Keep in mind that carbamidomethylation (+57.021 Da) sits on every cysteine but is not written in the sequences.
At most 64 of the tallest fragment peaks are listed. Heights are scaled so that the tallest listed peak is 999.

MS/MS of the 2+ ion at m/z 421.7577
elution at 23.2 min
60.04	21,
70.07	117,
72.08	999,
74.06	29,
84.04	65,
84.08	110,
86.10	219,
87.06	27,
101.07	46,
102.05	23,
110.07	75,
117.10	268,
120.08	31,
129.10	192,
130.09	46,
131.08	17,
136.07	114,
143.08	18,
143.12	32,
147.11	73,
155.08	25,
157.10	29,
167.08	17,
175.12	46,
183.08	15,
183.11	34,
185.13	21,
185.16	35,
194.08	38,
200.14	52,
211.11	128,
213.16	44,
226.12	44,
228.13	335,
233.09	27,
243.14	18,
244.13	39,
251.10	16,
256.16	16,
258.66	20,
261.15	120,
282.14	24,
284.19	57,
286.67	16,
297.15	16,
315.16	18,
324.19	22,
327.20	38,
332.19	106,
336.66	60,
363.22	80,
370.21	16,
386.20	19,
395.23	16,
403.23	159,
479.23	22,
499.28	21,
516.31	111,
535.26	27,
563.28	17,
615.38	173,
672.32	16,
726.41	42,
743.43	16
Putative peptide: VQVIAANK [99%]
Modifications: none
Precursor mass error: -1.5 ppm
Matched intensity: 72%
Backbone bonds with an ion: 7 of 7
Taxon: Sparus aurata
Matched peaks:
* 72.08 = imm. V
* 84.04 = imm. Q-NH3
* 84.08 = imm. K-NH3
* 86.10 = imm. L/I
* 87.06 = imm. N
* 101.07 = imm. Q
* 129.10 = y1-H2O
* 130.09 = y1-NH3
* 143.08 = int AA
* 147.11 = y1
* 185.13 = int IA
* 185.16 = int VI-CO
* 200.14 = a2
* 211.11 = b2-NH3
* 213.16 = int VI
* 228.13 = b2
* 243.14 = y2-H2O
* 244.13 = y2-NH3
* 256.16 = int IAA
* 258.66 = y5++
* 261.15 = y2
* 284.19 = int VIA
* 315.16 = y3-NH3
* 327.20 = b3
* 332.19 = y3
* 370.21 = int IAAN
* 386.20 = y4-NH3
* 403.23 = y4
* 499.28 = y5-NH3
* 516.31 = y5
* 615.38 = y6
* 726.41 = y7-NH3
* 743.43 = y7

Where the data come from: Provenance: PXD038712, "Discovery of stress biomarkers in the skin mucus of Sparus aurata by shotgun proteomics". The sample was prepared from Sparus aurata. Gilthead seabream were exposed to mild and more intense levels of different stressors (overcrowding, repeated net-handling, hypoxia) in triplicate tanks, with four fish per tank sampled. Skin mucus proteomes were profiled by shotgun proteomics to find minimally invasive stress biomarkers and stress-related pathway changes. Experimental condition: material: skin mucus; treatment: repeated net-handling. The protease here was trypsin. Spectra from Q Exactive.